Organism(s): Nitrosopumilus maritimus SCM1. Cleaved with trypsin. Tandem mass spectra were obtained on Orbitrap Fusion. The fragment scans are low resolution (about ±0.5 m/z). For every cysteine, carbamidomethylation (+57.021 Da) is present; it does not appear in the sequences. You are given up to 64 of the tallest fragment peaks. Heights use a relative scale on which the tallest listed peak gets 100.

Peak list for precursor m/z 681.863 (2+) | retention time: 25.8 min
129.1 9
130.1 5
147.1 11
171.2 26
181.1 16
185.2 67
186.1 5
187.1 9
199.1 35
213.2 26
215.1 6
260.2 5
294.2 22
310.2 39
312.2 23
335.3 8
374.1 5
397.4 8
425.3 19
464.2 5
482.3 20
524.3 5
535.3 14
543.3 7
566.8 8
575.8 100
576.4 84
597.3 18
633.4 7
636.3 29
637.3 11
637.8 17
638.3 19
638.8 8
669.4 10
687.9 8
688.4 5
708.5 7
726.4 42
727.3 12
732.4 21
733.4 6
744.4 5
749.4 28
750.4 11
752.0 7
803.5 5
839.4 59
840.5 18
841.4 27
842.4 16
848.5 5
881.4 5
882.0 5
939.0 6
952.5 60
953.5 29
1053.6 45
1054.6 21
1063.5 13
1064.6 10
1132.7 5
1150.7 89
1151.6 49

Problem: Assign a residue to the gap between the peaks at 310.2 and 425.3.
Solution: The residue matching the gap of 115.1 is aspartate (D), residue mass 115.0.

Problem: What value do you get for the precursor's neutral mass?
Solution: Using (m/z − 1.00728) × 2, the mass is 1361.711 Da.

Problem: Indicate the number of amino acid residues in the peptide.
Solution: It has 12 residues.

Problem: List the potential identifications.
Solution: IVPTLIEDGDYK
How sure: almost certain, 99%

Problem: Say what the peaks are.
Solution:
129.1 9 y1-H2O
130.1 5 ?
147.1 11 y1
171.2 26 ?
181.1 16 ?
185.2 67 a2
186.1 5 ?
187.1 9 ?
199.1 35 ?
213.2 26 b2
215.1 6 ?
260.2 5 ?
294.2 22 ?
310.2 39 y2
312.2 23 ?
335.3 8 ?
374.1 5 ?
397.4 8 ?
425.3 19 y3
464.2 5 y4-H2O
482.3 20 y4
524.3 5 b5
535.3 14 ?
543.3 7 ?
566.8 8 y10-H2O++
575.8 100 y10++
576.4 84 ?
597.3 18 y5
633.4 7 ?
636.3 29 ?
637.3 11 ?
637.8 17 ?
638.3 19 ?
638.8 8 ?
669.4 10 ?
687.9 8 ?
688.4 5 ?
708.5 7 y6-H2O
726.4 42 y6
727.3 12 y6 iso1
732.4 21 ?
733.4 6 ?
744.4 5 ?
749.4 28 ?
750.4 11 ?
752.0 7 ?
803.5 5 ?
839.4 59 y7
840.5 18 y7 iso1
841.4 27 ?
842.4 16 ?
848.5 5 ?
881.4 5 b8
882.0 5 ?
939.0 6 ?
952.5 60 y8
953.5 29 y8 iso1
1053.6 45 y9
1054.6 21 y9 iso1
1063.5 13 ?
1064.6 10 ?
1132.7 5 y10-H2O
1150.7 89 y10
1151.6 49 y10 iso1

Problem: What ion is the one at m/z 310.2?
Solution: m/z 310.2 is assigned as y2, that is, the last 2 residues (YK), charge 1+.